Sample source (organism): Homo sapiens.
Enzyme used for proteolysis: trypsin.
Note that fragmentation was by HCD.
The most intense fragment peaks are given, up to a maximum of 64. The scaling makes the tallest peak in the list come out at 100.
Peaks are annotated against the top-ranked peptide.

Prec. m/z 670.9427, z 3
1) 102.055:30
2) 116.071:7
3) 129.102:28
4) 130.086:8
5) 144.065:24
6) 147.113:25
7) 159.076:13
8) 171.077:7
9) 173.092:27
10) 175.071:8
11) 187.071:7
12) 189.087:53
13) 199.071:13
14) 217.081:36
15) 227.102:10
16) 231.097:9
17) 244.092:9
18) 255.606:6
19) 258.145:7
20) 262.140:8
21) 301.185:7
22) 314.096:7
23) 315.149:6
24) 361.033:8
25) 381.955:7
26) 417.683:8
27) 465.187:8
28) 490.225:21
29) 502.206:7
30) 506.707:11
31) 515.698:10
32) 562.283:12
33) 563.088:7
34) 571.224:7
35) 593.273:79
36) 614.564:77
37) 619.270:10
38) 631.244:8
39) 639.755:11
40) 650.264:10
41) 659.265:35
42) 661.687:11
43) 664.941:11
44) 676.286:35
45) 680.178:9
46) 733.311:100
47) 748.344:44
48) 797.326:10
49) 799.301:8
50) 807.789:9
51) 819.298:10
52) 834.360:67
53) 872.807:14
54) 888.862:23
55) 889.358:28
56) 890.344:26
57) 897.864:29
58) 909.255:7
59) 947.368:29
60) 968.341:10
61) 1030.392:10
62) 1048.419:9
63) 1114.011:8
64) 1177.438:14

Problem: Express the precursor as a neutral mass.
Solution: The m/z less the proton mass (1.00728), all multiplied by 3, is 2009.806 Da.

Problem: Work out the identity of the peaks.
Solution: y1 +K at 147.113 | y2 +D at 262.140 | y4 +NN at 490.225 | y5 +E at 619.270 | y6 +G at 676.286 | y7 +G at 733.311 | y8 +T at 834.360 | y8++ at 417.683 | y17++ at 897.864 | b2 +DT at 217.081 | b7 at 819.298 | b8 +A at 890.344 | b9 +G at 947.368 | b10 +T at 1048.419 | b12++ +ET at 639.755 | y1-H2O at 129.102 | y1-NH3 at 130.086 | y6-NH3 at 659.265 | y17-H2O++ at 888.862 | y17-NH3++ at 889.358 | b2-H2O at 199.071 | b3-H2O at 314.096 | b9-H2O++ at 465.187 | b10-H2O at 1030.392 | b10-H2O++ at 515.698 | b12-NH3++ at 631.244 | a2 at 189.087 | parent-H2O+++ at 664.941 | GT internal at 159.076 | GE internal at 187.071 | TE internal at 231.097 | EN internal at 244.092 | imm. E at 102.055

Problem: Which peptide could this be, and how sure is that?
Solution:
1) DTDSDREAGTETGGENNDK	99%